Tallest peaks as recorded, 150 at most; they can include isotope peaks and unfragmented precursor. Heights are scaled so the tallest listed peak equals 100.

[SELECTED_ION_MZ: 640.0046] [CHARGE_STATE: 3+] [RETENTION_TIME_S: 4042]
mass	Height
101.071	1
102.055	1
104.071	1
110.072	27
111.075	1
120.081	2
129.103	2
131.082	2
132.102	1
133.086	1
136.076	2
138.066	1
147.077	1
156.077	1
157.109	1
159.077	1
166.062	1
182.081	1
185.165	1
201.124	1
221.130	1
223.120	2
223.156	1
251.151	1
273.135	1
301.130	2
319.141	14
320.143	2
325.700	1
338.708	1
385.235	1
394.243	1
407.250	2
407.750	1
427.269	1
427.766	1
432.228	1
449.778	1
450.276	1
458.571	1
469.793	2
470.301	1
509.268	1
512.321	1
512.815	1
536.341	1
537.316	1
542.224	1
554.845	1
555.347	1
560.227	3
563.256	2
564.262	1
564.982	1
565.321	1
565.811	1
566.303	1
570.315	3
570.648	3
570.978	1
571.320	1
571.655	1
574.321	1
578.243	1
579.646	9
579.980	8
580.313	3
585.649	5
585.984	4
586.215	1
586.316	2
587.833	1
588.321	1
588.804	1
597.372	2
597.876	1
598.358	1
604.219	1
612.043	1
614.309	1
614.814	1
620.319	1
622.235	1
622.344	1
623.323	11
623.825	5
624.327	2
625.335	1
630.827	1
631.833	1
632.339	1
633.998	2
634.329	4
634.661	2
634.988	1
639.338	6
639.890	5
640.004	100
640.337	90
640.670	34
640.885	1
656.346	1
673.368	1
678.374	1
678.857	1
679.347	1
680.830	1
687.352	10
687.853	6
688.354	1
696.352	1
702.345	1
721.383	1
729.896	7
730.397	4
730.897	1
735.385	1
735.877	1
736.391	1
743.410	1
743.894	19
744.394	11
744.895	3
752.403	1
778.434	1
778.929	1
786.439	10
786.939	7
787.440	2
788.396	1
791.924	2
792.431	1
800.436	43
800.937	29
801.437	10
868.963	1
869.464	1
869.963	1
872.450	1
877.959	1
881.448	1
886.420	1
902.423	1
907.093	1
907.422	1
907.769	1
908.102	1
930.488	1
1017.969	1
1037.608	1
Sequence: RQYDRVAQLDQLLHY, 99%
Modified residues: none
Theoretical neutral mass: 1916.9857 Da
Explained intensity: 75%
Measured neutral mass: 1916.992 Da
Stretches of unproven order: Q2-D4, R5-Q8
Marked peaks: immonium Q (101.071), immonium H (110.072), immonium H isotope (111.075), immonium Y (136.076), y1 (182.081), int. LH-CO (223.156), int. LH (251.151), y2-H2O (301.130), y2 (319.141), y2 isotope (320.143), y3 (432.228), b8++ (509.268), b4 (563.256), b4 isotope (564.262), b9++ (565.811), b10-H2O++ (614.309), b10-NH3++ (614.814), b10++ (623.323), b10++ isotope (623.825), b10++ 2nd isotope (624.327), precursor-H2O+++ (633.998), precursor-NH3+++ (634.329), precursor-NH3+++ isotope (634.661), precursor+++ (640.004), precursor+++ isotope (640.337), precursor+++ 2nd isotope (640.670), y5-NH3 (656.346), y5 (673.368), y11++ (678.374), b11++ (687.352), b11++ isotope (687.853), b11++ 2nd isotope (688.354), b5-NH3 (702.345), b12-NH3++ (735.385), b12++ (743.894), b12++ isotope (744.394), b12++ 2nd isotope (744.895), y6 (788.396), b13-NH3++ (791.924), b13-NH3++ isotope (792.431), b13++ (800.436), b13++ isotope (800.937), b13++ 2nd isotope (801.437), b14++ (868.963), b14++ isotope (869.464), b14++ 2nd isotope (869.963), b7-NH3 (872.450), y14++ (881.448)

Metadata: The sample under study is from Homo sapiens. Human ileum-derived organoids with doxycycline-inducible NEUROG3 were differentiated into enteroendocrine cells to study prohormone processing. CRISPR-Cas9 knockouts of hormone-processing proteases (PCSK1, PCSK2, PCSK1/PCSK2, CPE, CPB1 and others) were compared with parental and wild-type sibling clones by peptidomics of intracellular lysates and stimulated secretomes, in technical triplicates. The sample: genotype: wild type. The experiment did not involve protease digestion of the sample. The spectra were recorded on Orbitrap Exploris 480.